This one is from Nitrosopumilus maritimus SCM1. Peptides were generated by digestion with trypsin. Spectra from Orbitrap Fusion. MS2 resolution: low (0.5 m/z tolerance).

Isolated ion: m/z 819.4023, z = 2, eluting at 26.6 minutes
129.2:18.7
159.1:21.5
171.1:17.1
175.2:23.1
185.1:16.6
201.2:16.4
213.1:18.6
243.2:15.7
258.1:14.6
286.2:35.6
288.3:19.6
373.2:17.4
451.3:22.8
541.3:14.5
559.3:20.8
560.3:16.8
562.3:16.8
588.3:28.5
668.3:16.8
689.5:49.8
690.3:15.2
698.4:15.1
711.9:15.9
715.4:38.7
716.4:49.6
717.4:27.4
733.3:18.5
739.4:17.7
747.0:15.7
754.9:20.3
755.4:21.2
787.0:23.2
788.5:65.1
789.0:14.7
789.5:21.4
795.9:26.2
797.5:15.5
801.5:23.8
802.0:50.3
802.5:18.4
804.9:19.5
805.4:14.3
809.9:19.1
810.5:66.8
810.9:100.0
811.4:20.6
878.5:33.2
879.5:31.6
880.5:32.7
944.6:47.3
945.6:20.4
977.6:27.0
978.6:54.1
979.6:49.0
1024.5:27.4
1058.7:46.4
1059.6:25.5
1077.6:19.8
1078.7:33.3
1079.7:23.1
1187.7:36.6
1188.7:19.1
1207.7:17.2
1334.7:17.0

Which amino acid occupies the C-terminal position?
Arginine, R.

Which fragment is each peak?
175.2 (y1), 288.3 (y2), 588.3 (y4), 689.5 (y5), 788.5 (y6), 944.6 (y8), 1058.7 (y9), 1187.7 (y10), 1334.7 (y11), 754.9 (y13²⁺), 286.2 (b3-H2O), 562.3 (b5-H2O), 733.3 (b7-H2O), 451.3 (y3 or b4), 810.5 (prec-H2O²⁺), 690.3 (y5 iso1), 945.6 (y8 iso1), 1059.6 (y9 iso1), 1188.7 (y10 iso1)

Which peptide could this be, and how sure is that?
ESSFENGVVTHYLR (high, 99%)

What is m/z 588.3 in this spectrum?
What appears at m/z 588.3 is y4, namely the last 4 residues (HYLR), charge 1+.

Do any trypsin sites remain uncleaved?
None.

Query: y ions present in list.
y1, y2, y4, y5, y6, y8, y9, y10, y11 and y13.

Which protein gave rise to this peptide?
HVO-0163 N-terminal HTH domain-containing protein (Nmar_1276, A9A1J3), residues 45 to 58.